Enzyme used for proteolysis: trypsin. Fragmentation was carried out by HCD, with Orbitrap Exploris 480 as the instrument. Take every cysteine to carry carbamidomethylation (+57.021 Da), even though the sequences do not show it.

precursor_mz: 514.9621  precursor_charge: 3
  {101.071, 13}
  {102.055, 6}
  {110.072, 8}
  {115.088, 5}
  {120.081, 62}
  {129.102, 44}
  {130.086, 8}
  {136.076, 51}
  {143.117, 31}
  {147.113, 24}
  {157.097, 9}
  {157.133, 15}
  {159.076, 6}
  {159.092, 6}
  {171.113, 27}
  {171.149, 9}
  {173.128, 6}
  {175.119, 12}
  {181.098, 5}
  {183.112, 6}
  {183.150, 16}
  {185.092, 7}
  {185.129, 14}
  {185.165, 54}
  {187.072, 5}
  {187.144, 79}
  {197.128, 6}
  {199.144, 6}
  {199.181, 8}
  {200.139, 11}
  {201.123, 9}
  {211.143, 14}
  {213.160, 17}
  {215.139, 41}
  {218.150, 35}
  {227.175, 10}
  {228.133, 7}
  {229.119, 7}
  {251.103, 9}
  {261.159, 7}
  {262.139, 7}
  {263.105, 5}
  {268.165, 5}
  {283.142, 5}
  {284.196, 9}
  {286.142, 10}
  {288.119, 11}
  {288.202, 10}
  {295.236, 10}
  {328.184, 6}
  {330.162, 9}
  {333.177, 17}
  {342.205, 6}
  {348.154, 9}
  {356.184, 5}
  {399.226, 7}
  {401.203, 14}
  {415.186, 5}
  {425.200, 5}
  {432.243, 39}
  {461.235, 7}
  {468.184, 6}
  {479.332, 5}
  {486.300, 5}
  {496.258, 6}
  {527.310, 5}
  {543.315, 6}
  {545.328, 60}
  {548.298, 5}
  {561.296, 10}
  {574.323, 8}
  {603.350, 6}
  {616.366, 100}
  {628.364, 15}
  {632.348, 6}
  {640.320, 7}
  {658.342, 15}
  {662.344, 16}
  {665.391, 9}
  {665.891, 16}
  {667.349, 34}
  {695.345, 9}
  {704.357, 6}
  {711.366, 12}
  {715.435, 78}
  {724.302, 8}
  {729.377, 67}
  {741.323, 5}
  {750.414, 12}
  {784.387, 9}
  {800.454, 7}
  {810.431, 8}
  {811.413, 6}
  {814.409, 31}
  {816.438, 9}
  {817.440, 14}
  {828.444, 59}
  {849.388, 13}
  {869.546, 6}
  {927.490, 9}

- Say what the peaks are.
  [(102.055, "E immonium"), (129.102, "y1-H2O"), (130.086, "y1-NH3"), (147.113, "y1"), (183.112, "b2-NH3"), (200.139, "b2"), (201.123, "y2-NH3"), (218.150, "y2"), (284.196, "int. VAL"), (286.142, "int. DAV"), (328.184, "int. LVD"), (333.177, "y3"), (356.184, "b7-H2O²⁺"), (399.226, "int. LDAV"), (432.243, "y4"), (543.315, "b5"), (545.328, "y5"), (616.366, "y6"), (658.342, "b6"), (711.366, "b7-H2O"), (715.435, "y7"), (729.377, "b7"), (800.454, "a8"), (810.431, "b8-H2O"), (811.413, "b8-NH3"), (828.444, "b8")]

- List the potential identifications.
  1. AKTELDAVVALVDAK	99%